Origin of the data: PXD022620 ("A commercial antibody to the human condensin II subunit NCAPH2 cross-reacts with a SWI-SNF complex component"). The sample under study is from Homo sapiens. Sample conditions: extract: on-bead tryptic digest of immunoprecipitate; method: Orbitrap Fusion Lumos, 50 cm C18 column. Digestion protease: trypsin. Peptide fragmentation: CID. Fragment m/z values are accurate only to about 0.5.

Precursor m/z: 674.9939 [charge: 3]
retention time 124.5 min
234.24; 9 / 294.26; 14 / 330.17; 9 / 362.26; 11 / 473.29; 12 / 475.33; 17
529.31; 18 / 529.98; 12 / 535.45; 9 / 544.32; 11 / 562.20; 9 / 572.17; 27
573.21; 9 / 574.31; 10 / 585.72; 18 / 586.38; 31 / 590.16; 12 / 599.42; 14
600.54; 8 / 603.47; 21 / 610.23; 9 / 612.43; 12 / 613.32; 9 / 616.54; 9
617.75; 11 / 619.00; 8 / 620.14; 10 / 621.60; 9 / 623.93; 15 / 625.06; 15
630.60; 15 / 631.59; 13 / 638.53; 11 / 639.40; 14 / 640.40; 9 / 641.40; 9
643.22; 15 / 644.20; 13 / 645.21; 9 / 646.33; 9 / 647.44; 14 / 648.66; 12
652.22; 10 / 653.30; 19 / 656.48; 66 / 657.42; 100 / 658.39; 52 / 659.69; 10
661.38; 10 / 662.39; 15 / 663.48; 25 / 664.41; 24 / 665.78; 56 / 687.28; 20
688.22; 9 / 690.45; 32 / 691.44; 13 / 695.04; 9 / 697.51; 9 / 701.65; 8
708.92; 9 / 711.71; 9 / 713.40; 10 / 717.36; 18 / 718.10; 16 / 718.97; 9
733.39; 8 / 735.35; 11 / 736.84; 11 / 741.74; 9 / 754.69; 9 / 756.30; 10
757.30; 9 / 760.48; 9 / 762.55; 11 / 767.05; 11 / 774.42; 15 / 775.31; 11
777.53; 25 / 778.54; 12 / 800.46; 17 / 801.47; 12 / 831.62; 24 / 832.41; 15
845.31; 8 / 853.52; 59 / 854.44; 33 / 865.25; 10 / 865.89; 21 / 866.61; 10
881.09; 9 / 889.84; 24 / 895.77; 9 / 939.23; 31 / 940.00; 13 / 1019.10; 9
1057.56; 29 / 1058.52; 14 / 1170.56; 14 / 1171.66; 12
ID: EMDDVAIEDEVLEQLFK
Probability: 0.90
Elemental formula: C88H139N19O33S
Theoretical neutral mass: 2021.9503 Da
Error: +4.7 ppm
Share of listed intensity explained: 15%
Protein's organism: Homo sapiens
Neutral mass: 2021.960 Da
Residues whose order the peaks leave open: E1-D4, E8-E10, L12-E13, Q14-L15
Peak assignments:
* 294.26 = y2
* 535.45 = y4
* 572.17 = b5-H2O
* 573.21 = b5-H2O 13C
* 574.31 = b10(2+)
* 590.16 = b5
* 623.93 = b11(2+)
* 643.22 = b6-H2O
* 661.38 = b6
* 717.36 = y12(2+)
* 756.30 = b7-H2O
* 767.05 = y13(2+)
* 774.42 = b7
* 777.53 = y6
* 778.54 = y6 13C
* 939.23 = b16(2+)